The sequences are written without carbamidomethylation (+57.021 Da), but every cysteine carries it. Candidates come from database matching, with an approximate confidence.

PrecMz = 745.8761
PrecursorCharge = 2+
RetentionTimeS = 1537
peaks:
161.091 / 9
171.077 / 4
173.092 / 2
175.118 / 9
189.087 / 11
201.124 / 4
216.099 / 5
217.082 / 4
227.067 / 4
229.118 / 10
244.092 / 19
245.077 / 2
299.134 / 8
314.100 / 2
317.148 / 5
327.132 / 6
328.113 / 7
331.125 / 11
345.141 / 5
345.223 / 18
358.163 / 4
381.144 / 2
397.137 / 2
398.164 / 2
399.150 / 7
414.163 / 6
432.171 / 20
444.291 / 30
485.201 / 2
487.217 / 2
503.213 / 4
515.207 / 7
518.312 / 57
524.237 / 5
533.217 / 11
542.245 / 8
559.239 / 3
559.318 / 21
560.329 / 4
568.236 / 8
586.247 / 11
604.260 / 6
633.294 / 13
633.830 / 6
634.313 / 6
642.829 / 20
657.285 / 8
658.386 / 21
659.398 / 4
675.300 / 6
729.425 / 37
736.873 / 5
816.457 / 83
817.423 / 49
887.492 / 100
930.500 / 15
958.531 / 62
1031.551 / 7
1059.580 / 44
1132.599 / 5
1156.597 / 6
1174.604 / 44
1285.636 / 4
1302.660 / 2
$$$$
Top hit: TSQDTAASAVDVGLR (0.99)
Precursor error: +0.3 ppm
Share of listed intensity explained: 73%
Backbone bonds with an ion: 12 of 14
Protein match: Trifunctional enzyme subunit alpha, mitochondrial (NEZAVI_LOCUS6048, A0A9P0H5L4)
Measured neutral mass: 1489.738 Da
Explained peaks:
a(2): 161.091
b(2)-H2O: 171.077
internal TA: 173.092
y(1): 175.118
b(2): 189.087
internal SQ: 216.099
internal DT: 217.082
internal QD: 244.092
b(3)-H2O: 299.134
b(3): 317.148
internal QDT-H2O: 327.132
internal SQD: 331.125
internal QDT: 345.141
y(3): 345.223
b(4)-H2O: 414.163
b(4): 432.171
y(4): 444.291
b(5)-H2O: 515.207
b(5): 533.217
y(5): 559.318
b(6)-H2O: 586.247
b(6): 604.260
y(13)-H2O(2+): 642.829
b(7)-H2O: 657.285
y(6): 658.386
b(7): 675.300
y(7): 729.425
parent-H2O(2+): 736.873
y(8): 816.457
y(9): 887.492
y(10): 958.531
y(11): 1059.580
y(12)-H2O: 1156.597
y(12): 1174.604
y(13)-NH3: 1285.636
y(13): 1302.660

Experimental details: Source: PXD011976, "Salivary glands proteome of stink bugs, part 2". The sample analysed here came from Nezara viridula. Experimental condition: material: salivary glands; sex and stage: mature female; extract: soluble protein extract, trypsin digest. Enzymatic digestion was performed using trypsin. Spectra were acquired on Q Exactive Plus.